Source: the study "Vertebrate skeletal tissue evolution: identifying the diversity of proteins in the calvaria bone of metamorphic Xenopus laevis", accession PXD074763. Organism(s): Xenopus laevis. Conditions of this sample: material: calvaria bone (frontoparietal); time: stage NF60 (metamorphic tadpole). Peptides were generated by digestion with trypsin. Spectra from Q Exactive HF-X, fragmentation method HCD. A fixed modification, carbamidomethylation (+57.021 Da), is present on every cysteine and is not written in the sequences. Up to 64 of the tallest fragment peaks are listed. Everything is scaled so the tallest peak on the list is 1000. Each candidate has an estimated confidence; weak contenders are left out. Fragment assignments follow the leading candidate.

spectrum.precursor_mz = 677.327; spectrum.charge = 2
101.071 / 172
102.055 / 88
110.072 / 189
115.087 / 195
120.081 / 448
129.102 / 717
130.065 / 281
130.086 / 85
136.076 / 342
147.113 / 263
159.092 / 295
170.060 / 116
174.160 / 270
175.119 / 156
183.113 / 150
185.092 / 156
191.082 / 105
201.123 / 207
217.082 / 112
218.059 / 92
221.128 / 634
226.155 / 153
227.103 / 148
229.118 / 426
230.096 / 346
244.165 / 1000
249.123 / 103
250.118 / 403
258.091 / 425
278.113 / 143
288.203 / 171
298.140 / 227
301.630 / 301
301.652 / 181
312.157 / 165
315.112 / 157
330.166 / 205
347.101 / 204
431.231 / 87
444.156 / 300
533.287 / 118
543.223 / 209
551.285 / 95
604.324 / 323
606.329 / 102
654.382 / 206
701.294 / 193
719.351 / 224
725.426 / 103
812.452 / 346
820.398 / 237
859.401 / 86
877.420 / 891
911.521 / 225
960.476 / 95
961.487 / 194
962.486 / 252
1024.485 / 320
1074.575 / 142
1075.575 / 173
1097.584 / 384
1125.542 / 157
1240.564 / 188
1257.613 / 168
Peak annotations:
120.08: imm. F
175.12: y1
201.12: a2
229.12: b2
288.20: y2
312.16: b3-H2O
330.17: b3
533.29: y4
604.32: y5
719.35: y6
820.40: y7
877.42: y8
1024.49: y9
1125.54: y10
1240.56: y11
First choice: LDTFGTN[+0.9840]AMNLR (99%)
Modifications: deamidation on N7 | Elemental formula: C57H92N16O20S | Calculated mass: 1352.6395 Da | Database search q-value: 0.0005 | Source protein: Apolipoprotein A-I precursor (apoa1.S, Q7SZA1) | Position in protein: 73-84 | Stretches of unproven order: M9-N10